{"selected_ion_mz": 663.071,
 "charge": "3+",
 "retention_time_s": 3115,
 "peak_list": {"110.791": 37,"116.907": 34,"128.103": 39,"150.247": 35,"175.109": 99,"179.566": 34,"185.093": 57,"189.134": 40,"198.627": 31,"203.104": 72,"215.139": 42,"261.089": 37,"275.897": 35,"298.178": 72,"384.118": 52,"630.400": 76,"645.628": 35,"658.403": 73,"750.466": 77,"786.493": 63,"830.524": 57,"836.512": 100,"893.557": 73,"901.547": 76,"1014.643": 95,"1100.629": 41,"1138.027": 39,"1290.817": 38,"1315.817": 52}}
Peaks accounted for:
m/z 630.400: y6
m/z 830.524: y8
m/z 901.547: y9
m/z 1014.643: y10
m/z 1315.817: y13
m/z 658.403: y13++
m/z 750.466: y15++
m/z 836.512: y17++
m/z 203.104: b2
m/z 185.093: b2-H2O
m/z 298.178: b3-H2O
m/z 175.109: a2
m/z 215.139: internal TL
Candidates:
1. TTLTAAITTVLATVGKAQVK, fairly confident
Mods: none
Elemental formula: C88H159N23O28
Explained intensity: 59%
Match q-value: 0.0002
Protein: Elongation factor Tu (tuf, A0A1M6M036)
Residues: 26-45
Residues whose order the peaks leave open: T4-A5, A6-I7, T8-V10, T13-V14, G15-K20

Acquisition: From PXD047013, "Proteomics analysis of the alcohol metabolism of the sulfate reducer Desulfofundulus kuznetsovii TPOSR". The sample was taken from Desulfofundulus sp. TPOSR. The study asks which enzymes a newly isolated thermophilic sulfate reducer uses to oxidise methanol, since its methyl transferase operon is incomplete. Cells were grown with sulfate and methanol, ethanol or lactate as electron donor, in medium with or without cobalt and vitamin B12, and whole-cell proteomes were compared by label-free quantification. Conditions of this sample: strain: TPOSR (DSM 110707); genome: GCF_011393055.1; material: cells; treatment: lactate (20 mM) as electron donor; time: mid-exponential phase. The protease here was trypsin. Mass spectrometer Orbitrap Exploris 480, fragmentation HCD.